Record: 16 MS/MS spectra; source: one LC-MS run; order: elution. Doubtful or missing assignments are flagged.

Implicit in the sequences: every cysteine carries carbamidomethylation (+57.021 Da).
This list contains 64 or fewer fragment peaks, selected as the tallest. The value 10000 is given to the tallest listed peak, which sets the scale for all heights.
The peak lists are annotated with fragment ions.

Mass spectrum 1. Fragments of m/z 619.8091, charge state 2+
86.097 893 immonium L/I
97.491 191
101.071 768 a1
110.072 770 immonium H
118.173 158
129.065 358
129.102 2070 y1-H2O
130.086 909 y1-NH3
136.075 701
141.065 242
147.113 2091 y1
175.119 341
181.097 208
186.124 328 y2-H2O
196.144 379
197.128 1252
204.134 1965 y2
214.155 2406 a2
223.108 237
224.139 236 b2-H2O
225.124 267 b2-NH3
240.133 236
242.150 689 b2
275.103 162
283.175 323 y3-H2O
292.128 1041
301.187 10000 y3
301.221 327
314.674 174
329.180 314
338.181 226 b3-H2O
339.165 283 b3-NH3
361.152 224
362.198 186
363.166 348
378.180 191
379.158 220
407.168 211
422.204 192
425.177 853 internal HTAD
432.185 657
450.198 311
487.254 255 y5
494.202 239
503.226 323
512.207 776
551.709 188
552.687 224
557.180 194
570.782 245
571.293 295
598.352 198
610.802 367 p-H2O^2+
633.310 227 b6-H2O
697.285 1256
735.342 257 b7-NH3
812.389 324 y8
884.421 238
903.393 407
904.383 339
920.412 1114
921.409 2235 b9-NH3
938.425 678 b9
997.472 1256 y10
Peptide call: QINASHTADPGK, confident, 99%
Bond coverage: 6 of 11 | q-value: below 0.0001 | From protein: Tumor necrosis factor alpha-induced protein 3 (Tnfaip3, Q60769) | Protein's organism: Mus musculus

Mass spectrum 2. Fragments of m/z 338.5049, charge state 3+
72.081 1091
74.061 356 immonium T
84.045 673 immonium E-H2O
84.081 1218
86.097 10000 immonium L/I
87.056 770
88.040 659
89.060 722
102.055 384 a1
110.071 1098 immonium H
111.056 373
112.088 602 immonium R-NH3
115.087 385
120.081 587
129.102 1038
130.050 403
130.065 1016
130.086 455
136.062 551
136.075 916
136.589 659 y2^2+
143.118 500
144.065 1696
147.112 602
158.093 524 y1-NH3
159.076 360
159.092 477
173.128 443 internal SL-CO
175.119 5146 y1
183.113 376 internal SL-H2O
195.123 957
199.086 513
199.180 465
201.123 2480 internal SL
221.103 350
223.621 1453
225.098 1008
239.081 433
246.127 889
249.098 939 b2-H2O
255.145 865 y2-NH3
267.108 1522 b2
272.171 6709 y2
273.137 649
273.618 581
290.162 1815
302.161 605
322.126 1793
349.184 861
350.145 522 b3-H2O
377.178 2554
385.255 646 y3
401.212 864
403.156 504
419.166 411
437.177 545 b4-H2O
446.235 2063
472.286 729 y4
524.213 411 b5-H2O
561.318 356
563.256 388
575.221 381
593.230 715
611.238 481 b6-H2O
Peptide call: EHTSSSLPR, confident, 99%
Bond coverage: 5 of 8 | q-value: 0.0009 | From protein: MKIAA0218 protein (Tatdn2, Q571H2) | Protein's organism: Mus musculus

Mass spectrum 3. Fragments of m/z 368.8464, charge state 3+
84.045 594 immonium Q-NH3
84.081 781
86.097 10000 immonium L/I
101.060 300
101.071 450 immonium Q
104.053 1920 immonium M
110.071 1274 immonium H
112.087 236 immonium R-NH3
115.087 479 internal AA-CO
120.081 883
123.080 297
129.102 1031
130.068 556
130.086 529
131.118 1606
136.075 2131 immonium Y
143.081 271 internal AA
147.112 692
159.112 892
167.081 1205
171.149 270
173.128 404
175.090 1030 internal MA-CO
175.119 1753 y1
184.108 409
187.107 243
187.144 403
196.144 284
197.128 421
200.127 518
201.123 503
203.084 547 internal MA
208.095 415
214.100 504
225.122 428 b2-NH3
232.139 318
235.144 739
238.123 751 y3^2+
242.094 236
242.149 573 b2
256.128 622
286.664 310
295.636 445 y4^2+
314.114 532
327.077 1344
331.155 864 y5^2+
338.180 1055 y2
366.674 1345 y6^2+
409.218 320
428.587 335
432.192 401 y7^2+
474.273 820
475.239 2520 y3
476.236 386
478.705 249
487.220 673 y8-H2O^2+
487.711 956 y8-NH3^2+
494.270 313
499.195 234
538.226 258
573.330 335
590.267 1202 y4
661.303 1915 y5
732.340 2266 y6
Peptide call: LQMAADHYR, confident, 99%
Bond coverage: 7 of 8 | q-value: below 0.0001 | From protein: Tax1-binding protein 1 homolog (Tax1bp1, Q3UKC1) | Protein's organism: Mus musculus

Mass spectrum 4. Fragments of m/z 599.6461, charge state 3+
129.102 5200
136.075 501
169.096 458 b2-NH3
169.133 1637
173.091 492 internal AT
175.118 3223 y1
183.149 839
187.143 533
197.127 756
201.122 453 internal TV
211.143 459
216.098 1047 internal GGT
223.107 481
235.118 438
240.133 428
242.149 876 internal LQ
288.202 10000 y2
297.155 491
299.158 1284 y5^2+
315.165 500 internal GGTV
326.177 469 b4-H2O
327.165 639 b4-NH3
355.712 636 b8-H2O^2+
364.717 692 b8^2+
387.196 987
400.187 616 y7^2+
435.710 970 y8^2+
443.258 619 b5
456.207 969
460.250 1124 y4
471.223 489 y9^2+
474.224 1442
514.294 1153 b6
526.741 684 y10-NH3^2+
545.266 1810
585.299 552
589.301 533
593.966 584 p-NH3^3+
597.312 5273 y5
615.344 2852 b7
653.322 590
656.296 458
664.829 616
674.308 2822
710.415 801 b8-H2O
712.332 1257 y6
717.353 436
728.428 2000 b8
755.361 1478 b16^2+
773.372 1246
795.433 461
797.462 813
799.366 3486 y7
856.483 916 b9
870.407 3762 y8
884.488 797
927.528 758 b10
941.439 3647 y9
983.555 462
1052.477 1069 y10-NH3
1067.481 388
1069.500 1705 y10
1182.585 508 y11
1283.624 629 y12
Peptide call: KGGTVATLQAASDHGDLR, confident, 99%
Bond coverage: 12 of 17 | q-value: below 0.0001 | From protein: Mitotic interactor and substrate of PLK1 (Misp, Q9D279) | Protein's organism: Mus musculus
Probably mixed in: ESKEPTQKPSPHPVKPLTAAPVEASPDR (5+), giving y3 387.196, y5 545.266, y6 674.308, y7 773.372

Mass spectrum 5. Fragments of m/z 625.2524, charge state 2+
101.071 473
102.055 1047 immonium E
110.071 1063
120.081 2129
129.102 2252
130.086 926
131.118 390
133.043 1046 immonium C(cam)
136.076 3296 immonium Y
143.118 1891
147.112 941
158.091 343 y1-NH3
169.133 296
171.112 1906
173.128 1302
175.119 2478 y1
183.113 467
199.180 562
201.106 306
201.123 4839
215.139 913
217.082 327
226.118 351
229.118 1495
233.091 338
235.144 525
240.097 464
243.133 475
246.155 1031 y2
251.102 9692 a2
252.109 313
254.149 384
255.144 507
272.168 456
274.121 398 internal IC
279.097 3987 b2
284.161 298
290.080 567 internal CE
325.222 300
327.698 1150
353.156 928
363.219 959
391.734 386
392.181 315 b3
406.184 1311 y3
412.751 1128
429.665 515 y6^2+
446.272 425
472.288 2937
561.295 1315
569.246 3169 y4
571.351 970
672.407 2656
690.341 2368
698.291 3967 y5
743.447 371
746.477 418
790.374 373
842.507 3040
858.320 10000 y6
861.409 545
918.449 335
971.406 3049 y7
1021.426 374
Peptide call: DYICEYCAR, confident, 99%
Bond coverage: 7 of 8 | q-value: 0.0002

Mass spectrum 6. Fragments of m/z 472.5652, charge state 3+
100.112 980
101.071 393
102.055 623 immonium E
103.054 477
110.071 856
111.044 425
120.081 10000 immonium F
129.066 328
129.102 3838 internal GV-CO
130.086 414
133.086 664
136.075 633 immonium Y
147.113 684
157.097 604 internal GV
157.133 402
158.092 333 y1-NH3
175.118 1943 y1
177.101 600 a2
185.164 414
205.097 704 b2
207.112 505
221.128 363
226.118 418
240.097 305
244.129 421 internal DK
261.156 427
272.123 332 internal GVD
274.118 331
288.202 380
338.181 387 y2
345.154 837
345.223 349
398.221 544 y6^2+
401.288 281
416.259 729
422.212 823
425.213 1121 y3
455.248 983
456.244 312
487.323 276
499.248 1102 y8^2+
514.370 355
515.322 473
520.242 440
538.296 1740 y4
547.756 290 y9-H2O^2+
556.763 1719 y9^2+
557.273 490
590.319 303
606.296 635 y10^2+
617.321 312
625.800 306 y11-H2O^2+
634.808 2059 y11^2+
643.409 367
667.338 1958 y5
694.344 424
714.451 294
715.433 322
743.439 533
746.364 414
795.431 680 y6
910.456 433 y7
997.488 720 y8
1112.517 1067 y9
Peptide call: FGVDSDKELSYR, confident, 99%
Bond coverage: 11 of 11 | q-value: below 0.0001 | From protein: Cyclin-T1 (Ccnt1, Q9QWV9) | Protein's organism: Mus musculus
Probably mixed in: NNAELLIR (2+), giving y2 288.202, y3 401.288, y4 514.370, y5 643.409, y6 714.451

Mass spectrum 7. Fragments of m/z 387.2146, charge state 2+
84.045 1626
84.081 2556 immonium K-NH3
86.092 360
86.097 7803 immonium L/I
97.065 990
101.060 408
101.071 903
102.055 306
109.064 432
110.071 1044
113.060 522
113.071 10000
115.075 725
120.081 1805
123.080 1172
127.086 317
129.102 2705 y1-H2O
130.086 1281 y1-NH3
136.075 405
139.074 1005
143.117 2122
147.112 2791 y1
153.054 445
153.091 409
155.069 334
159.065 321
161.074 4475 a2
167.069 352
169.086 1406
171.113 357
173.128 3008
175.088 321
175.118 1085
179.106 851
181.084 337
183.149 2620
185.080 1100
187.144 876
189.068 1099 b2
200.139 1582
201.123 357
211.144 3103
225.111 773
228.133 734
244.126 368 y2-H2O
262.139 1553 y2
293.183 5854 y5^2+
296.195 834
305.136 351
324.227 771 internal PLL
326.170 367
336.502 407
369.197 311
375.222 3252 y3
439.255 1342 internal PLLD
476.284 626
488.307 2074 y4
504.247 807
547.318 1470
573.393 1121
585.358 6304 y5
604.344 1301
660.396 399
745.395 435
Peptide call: GMPLLDK, confident, 99%
Bond coverage: 5 of 6 | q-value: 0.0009 | From protein: Conserved oligomeric Golgi complex subunit 2 (Cog2, Q921L5) | Protein's organism: Mus musculus

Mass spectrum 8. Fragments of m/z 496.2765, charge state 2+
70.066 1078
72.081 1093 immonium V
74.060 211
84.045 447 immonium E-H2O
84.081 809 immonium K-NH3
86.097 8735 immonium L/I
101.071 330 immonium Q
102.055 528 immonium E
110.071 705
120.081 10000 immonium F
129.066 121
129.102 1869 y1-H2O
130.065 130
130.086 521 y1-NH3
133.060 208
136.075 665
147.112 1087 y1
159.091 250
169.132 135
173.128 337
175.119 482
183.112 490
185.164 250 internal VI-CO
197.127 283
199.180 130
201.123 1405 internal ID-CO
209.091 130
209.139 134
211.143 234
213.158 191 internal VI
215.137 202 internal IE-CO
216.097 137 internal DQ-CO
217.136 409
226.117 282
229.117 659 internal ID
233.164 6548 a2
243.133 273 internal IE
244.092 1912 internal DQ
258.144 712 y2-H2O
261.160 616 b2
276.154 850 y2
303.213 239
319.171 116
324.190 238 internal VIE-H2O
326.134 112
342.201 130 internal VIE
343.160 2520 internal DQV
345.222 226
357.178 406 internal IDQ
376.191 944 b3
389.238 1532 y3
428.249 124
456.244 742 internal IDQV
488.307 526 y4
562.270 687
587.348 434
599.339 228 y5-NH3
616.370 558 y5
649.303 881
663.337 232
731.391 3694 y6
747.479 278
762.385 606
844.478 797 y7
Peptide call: FIDQVIEK, confident, 99%
Bond coverage: 7 of 7 | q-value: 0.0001 | From protein: Poly(A)-specific ribonuclease PARN (Parn, Q8VDG3) | Protein's organism: Mus musculus

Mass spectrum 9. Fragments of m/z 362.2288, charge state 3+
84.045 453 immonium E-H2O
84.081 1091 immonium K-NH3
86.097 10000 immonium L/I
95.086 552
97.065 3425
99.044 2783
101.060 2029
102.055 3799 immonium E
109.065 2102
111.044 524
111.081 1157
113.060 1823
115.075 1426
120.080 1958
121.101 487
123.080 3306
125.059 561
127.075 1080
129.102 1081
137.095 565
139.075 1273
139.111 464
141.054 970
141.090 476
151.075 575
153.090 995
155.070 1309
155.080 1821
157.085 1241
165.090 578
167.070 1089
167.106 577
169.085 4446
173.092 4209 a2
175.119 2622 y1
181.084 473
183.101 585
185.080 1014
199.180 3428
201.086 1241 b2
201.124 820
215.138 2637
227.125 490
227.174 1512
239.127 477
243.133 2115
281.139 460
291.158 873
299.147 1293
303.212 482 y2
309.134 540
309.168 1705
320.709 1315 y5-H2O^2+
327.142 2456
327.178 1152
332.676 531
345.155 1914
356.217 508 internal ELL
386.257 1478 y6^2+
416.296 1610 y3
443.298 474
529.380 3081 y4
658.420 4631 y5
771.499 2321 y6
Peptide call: AELLEIIKR, confident, 99%
Bond coverage: 7 of 8 | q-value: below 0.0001 | From protein: Putative pre-mRNA-splicing factor ATP-dependent RNA helicase DHX32 (Dhx32, Q8BZS9) | Protein's organism: Mus musculus

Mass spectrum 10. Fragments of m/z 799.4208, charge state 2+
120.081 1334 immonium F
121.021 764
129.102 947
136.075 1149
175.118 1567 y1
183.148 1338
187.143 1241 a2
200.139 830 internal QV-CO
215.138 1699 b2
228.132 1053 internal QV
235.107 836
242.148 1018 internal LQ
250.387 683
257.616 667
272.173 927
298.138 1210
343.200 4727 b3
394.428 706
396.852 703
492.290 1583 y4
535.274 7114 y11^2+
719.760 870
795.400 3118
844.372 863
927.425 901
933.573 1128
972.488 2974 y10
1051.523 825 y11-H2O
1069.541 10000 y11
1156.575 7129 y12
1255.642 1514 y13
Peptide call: TLQVSPPGGGPDVAFR, probable, 90%
Bond coverage: 7 of 15 | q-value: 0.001 | From protein: Kinesin-like protein (Kif12, A0A097ZP89) | Protein's organism: Mus musculus

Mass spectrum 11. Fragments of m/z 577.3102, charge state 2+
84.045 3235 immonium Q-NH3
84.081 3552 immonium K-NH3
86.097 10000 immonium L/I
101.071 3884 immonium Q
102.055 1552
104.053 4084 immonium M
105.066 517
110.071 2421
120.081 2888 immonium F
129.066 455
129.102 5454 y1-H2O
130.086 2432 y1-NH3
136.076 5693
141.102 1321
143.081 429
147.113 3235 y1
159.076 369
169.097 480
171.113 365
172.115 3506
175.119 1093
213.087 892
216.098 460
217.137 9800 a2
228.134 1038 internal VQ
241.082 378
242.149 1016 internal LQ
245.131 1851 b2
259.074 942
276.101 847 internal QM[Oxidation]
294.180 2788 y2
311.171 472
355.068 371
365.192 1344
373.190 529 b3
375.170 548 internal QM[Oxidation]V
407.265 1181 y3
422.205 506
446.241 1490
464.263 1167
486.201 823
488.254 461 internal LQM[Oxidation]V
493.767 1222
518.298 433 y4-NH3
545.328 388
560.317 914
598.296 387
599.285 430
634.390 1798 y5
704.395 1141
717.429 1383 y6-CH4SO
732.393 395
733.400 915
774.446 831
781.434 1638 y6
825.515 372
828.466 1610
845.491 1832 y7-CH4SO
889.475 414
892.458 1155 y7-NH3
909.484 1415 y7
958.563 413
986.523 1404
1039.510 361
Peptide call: MLQM[Oxidation]VQLFK, confident, 99%
Bond coverage: 6 of 8 | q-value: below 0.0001 | From protein: SEC14 domain and spectrin repeat-containing protein 1 (Sestd1, Q80UK0) | Protein's organism: Mus musculus

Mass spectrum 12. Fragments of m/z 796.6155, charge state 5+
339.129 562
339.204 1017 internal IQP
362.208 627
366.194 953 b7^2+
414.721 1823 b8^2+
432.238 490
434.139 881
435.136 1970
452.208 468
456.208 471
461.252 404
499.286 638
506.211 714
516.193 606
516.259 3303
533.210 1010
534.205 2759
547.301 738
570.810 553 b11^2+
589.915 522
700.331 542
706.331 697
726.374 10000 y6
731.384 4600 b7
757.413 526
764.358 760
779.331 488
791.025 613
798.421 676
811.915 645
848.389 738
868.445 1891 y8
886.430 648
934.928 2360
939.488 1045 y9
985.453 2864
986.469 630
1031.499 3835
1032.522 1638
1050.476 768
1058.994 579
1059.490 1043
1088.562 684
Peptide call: SPHPAIQPLQAPQPAVHVQGQEPLTASM[Oxidation]LAAAPPQEQK, possible, 60% or other, possible, 40%

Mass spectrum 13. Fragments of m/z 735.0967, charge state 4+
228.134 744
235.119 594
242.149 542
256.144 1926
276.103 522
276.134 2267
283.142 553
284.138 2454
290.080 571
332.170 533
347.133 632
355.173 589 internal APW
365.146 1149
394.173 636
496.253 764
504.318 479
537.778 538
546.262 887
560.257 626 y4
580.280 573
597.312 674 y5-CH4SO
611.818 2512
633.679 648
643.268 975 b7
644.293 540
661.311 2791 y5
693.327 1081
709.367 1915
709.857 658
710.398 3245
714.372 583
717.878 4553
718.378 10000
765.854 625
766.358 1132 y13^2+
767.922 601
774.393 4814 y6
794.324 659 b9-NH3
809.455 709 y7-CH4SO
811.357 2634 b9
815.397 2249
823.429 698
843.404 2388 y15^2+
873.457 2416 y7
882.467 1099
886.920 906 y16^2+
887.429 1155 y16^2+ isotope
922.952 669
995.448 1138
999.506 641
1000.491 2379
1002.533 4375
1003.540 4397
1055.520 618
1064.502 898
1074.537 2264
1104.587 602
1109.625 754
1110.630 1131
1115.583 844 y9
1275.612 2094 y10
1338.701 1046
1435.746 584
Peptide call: AQEADAGPAPWASGPNAACELVLTTM[Oxidation]HR, probable, 90%
Bond coverage: 11 of 27 | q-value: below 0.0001 | From protein: Rab11 family-interacting protein 5 (Rab11fip5, Q8R361) | Protein's organism: Mus musculus

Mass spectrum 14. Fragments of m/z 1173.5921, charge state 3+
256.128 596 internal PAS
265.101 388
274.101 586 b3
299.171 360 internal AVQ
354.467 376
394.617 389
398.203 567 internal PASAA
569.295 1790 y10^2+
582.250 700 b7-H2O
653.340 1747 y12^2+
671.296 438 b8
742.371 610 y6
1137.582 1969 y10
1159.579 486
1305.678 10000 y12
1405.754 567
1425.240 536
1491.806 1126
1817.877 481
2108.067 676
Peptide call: GDTPASAASTGAAQIISAAGDTLSVPAPAVQHEDTIK, possible, 60% or other, possible, 40%

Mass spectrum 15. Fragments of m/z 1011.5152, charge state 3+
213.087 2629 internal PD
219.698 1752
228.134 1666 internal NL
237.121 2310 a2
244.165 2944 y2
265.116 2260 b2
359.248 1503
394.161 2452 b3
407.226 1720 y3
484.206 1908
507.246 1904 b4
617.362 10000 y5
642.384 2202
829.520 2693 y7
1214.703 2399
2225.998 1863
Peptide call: TYELVCQEGSNLNPDVGDLVVIPLYPK, probable, 90%
Bond coverage: 7 of 26 | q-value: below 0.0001 | From protein: Putative pre-mRNA-splicing factor ATP-dependent RNA helicase DHX32 (Dhx32, Q8BZS9) | Protein's organism: Mus musculus

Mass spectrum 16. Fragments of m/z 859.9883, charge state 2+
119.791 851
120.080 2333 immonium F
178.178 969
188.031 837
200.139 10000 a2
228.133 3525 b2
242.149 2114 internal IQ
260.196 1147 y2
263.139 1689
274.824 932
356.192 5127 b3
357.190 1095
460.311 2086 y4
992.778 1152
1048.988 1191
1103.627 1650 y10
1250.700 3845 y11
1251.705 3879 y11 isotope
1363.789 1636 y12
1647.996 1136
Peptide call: NIQLFNTSDLISILK, probable, 90%
Bond coverage: 6 of 14 | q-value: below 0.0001

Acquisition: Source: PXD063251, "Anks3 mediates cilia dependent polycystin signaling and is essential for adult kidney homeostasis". The sample was sourced from Mus musculus. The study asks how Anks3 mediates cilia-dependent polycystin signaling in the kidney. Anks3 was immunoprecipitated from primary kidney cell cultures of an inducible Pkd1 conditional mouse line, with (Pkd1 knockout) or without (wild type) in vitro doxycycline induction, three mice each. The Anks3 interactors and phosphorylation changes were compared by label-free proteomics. Sample details: strain: Pkd1 flox/flox; Pax8rtTA; TetOCre; material: primary kidney cell culture; extract: anti-Anks3 immunoprecipitate, 75 kDa gel band. Proteins were subjected to digestion with trypsin. Data acquired on Q Exactive Plus.